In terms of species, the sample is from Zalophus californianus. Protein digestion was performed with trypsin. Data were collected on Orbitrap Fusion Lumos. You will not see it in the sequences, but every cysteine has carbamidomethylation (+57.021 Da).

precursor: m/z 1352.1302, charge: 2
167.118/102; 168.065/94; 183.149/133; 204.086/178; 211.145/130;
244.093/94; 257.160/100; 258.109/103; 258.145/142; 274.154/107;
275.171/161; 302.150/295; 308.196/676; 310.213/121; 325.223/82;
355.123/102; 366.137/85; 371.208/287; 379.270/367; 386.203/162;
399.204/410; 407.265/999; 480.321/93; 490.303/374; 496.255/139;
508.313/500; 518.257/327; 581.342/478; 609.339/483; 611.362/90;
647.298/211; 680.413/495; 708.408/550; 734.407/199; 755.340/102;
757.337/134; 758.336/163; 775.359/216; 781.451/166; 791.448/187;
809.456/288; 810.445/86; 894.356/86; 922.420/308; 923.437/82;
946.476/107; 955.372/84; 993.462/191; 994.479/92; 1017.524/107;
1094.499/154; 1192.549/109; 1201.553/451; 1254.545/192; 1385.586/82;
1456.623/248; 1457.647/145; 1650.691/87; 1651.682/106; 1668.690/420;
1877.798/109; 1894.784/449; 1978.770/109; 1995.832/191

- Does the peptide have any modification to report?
  No.

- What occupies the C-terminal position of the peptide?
  K, that is, lysine.

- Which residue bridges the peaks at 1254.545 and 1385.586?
  Measured gap 131.041 versus residue mass 131.040: a match to methionine (M).

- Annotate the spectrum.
  275.171 = y2, 518.257 = y4, 647.298 = y5, 775.359 = y6, 922.420 = y7, 993.462 = y8, 1094.499 = y9, 1254.545 = y10, 1385.586 = y11, 1456.623 = y12, 1668.690 = y14, 1894.784 = y16, 1995.832 = y17, 1201.553 = y21^2, 302.150 = b3, 399.204 = b4, 496.255 = b5, 609.339 = b6, 708.408 = b7, 809.456 = b8, 257.160 = y2-H2O, 258.145 = y2-NH3, 386.203 = y3-H2O, 757.337 = y6-H2O, 758.336 = y6-NH3, 1650.691 = y14-H2O, 1651.682 = y14-NH3, 1192.549 = y21-H2O^2, 791.448 = b8-H2O, 274.154 = a3, 371.208 = a4, 581.342 = a6, 680.413 = a7, 183.149 = internal PL-CO, 211.145 = internal PL, 244.093 = internal EN, 258.109 = internal QE, 308.196 = internal PPL, 310.213 = internal PLV, 407.265 = internal PPLV, 508.313 = internal PPLVT

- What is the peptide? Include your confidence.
  1) PGFPPLVTPEPDAMCTAFQENEQK (99%)

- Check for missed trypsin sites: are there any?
  Zero.

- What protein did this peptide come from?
  Albumin (ALB, A0A6J2DJK1), residues 134 to 157.

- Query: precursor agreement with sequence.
  A theoretical m/z of 1352.1251 puts the error at +3.8 ppm.